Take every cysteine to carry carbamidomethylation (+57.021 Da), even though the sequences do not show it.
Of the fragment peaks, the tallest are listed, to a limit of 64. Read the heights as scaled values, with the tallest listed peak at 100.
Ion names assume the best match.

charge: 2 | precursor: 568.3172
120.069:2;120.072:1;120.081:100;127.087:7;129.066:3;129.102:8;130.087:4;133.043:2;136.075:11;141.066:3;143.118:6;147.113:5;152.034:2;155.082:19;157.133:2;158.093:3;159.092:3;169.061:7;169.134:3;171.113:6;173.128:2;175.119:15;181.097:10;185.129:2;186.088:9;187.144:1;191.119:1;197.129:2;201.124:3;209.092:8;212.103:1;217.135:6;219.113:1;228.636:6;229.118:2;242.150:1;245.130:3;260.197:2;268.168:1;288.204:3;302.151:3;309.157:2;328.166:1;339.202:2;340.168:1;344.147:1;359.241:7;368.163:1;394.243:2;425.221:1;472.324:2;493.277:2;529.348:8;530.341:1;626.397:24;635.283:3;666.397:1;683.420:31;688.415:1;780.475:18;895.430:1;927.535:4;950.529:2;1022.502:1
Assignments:
* 175.119 = y(1)
* 288.204 = y(2)
* 359.241 = y(3)
* 472.324 = y(4)
* 529.348 = y(5)
* 626.397 = y(6)
* 683.420 = y(7)
* 780.475 = y(8)
* 927.535 = y(9)
* 209.092 = b(2)
* 158.093 = y(1)-NH3
* 666.397 = y(7)-NH3
* 181.097 = a(2)
* 328.166 = a(3)
* 127.087 = PG-CO internal
* 143.118 = GL-CO internal
* 155.082 = PG internal
* 157.133 = LA-CO internal
* 171.113 = GL internal
* 185.129 = LA internal
* 212.103 = GPG internal
* 217.135 = PF-CO internal
* 242.150 = GLA internal
* 245.130 = PF internal
* 268.168 = PGL internal
* 302.151 = FPG internal
* 309.157 = PGPG internal
* 339.202 = PGLA internal
* 493.277 = PGPGLA internal
* 120.081 = imm F
Potential peptides: {"(pyro)-QPFPGPGLAIR": 0.99}
Modified residues: cyclisation to pyroglutamate on the N-terminus
Molecular formula: C54H82N14O13
Monoisotopic mass: 1134.6186 Da
Error: +1.1 ppm
Share of listed intensity explained: 74%
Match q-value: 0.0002
Neutral mass: 1134.620 Da
Order taken from the database: Q1-P2

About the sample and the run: enzyme=trypsin. Which instrument and fragmentation? Q Exactive HF and HCD.